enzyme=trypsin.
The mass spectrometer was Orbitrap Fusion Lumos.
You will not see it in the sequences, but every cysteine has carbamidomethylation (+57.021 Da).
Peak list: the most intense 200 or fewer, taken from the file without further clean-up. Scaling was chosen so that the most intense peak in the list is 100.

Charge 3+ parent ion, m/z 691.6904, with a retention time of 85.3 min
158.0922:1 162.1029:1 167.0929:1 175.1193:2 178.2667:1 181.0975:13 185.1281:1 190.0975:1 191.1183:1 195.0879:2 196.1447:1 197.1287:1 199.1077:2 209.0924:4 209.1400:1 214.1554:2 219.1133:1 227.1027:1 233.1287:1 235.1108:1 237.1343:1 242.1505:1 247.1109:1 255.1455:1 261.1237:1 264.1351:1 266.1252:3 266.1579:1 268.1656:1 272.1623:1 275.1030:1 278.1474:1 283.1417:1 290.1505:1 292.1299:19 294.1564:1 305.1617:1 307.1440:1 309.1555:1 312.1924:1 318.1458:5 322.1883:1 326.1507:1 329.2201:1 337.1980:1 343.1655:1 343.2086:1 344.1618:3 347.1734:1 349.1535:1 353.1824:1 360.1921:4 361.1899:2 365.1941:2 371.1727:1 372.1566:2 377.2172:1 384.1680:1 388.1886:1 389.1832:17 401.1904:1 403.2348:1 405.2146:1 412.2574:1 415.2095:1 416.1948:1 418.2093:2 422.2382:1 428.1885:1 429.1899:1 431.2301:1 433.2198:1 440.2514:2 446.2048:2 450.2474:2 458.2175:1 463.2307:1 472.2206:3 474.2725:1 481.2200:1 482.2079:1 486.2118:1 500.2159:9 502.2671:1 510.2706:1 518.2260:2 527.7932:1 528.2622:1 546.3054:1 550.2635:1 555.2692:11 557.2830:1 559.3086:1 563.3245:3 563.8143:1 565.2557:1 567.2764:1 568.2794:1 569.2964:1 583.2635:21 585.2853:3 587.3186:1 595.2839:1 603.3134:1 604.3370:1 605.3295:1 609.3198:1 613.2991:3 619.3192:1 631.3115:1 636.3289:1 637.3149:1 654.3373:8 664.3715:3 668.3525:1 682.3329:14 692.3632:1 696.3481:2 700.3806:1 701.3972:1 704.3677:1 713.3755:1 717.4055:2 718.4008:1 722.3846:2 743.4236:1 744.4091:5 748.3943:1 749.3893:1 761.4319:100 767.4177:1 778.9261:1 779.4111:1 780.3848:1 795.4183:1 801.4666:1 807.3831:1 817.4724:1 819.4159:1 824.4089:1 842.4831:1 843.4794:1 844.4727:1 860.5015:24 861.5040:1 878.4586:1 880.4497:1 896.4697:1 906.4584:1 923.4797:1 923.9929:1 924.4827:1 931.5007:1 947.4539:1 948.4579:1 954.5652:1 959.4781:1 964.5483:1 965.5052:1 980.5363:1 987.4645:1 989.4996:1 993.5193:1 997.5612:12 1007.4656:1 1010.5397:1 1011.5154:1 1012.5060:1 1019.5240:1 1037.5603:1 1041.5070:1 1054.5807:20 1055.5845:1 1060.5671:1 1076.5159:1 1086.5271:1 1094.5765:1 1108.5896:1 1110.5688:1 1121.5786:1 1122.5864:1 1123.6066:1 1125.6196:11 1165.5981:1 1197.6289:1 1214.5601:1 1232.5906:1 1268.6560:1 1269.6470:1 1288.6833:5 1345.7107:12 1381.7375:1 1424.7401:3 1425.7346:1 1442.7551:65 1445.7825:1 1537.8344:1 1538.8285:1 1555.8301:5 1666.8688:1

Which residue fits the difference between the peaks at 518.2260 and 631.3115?
A difference of 113.0855 is observed; it matches leucine or isoleucine (L/I), residue mass 113.0841.

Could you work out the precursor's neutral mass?
Neutral mass: 2072.049 Da; formula: (m/z − 1.00728) × 3.

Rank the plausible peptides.
EPYQIPGYAGHVPTLQFR
Match confidence: near certain, 99%

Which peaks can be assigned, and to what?
175.1193  y1 +R
322.1883  y2 +F
450.2474  y3 +Q
761.4319  y6 +PTL
860.5015  y7 +V
997.5612  y8 +H
1054.5807  y9 +G
527.7932  y9^2
1125.6196  y10 +A
1288.6833  y11 +Y
1345.7107  y12 +G
1442.7551  y13 +P
1555.8301  y14 +I
923.9929  y16^2 +YQ
227.1027  b2 +EP
518.2260  b4 +YQ
631.3115  b5 +I
1076.5159  b10
158.0922  y1-NH3
305.1617  y2-NH3
433.2198  y3-NH3
546.3054  y4-NH3
743.4236  y6-H2O
744.4091  y6-NH3
842.4831  y7-H2O
843.4794  y7-NH3
422.2382  y7-NH3^2
980.5363  y8-NH3
1037.5603  y9-NH3
1108.5896  y10-NH3
636.3289  y11-NH3^2
1424.7401  y13-H2O
713.3755  y13-NH3^2
1537.8344  y14-H2O
1666.8688  y15-NH3
209.0924  b2-H2O
372.1566  b3-H2O
500.2159  b4-H2O
613.2991  b5-H2O
696.3481  b13-H2O^2
199.1077  a2
603.3134  a5
167.0929  internal GH-CO
195.0879  internal GH
197.1287  internal VP
209.1400  internal HV-CO
214.1554  internal QI-CO
233.1287  internal PY-CO
237.1343  internal HV
242.1505  internal QI
261.1237  internal PY
264.1351  internal YQ-CO
266.1252  internal AGH
268.1656  internal IPG
292.1299  internal YQ
294.1564  internal GHV
312.1924  internal PTL
318.1458  internal PGY
349.1535  internal GYAG
365.1941  internal AGHV
389.1832  internal PYQ
405.2146  internal YQI
429.1899  internal YAGH
431.2301  internal IPGY
440.2514  internal PTLQ
446.2048  internal PGYAG
502.2671  internal PYQI
583.2635  internal PGYAGH
587.3186  internal PTLQF
861.5040  y7 isotope
1055.5845  y9 isotope
1425.7346  y13-H2O isotope
1538.8285  y14-H2O isotope

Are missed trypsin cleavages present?
Missed sites: 0.

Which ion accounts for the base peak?
The m/z 761.4319 peak is y6, meaning the last 6 residues (PTLQFR), charge 1+.

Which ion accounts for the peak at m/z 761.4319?
The signal at m/z 761.4319 is annotated y6: the last 6 residues (PTLQFR), charge 1+.